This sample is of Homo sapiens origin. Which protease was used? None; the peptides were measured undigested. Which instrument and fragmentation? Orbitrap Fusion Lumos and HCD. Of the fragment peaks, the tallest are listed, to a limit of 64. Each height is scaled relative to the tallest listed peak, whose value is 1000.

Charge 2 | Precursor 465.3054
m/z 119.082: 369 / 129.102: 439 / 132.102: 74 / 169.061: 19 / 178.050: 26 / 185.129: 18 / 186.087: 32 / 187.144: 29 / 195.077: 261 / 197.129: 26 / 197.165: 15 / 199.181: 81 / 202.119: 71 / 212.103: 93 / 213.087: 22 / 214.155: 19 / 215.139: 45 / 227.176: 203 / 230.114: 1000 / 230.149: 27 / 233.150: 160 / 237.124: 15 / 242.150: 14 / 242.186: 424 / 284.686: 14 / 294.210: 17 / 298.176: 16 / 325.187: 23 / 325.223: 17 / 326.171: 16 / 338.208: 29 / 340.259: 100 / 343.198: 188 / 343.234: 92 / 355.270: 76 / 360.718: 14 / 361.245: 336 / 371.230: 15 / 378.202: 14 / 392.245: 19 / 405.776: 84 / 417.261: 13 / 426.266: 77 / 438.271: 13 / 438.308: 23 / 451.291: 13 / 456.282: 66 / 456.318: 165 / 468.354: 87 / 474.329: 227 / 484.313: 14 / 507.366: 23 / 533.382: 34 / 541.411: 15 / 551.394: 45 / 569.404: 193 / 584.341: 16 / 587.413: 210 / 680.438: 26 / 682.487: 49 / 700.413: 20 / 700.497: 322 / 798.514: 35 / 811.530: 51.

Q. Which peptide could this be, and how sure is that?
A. TQIILKTI (99%)

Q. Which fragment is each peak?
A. 230.114 b2, 242.186 internal-LK, 361.245 y3, 700.497 y6, 474.329 y4, 587.413 y5, 227.176 internal-II, 569.404 y5-H2O, 343.198 b3, 456.318 y4-H2O, 233.150 y2, 340.259 internal-IIL, 212.103 b2-H2O, 343.234 y3-H2O, 468.354 internal-IILK, 405.776 y7-H2O++, 199.181 internal-II-CO, 355.270 internal-ILK, 132.102 y1, 202.119 a2, 456.282 b4, 811.530 y7-NH3, 682.487 y6-H2O, 215.139 y2-H2O, 798.514 b7, 230.149 internal-KT, 680.438 b6-NH3, 325.187 b3-H2O, 213.087 b2-NH3, 214.155 internal-QI-CO, 294.210 y5++, 326.171 b3-NH3, 242.150 internal-QI, 438.271 b4-H2O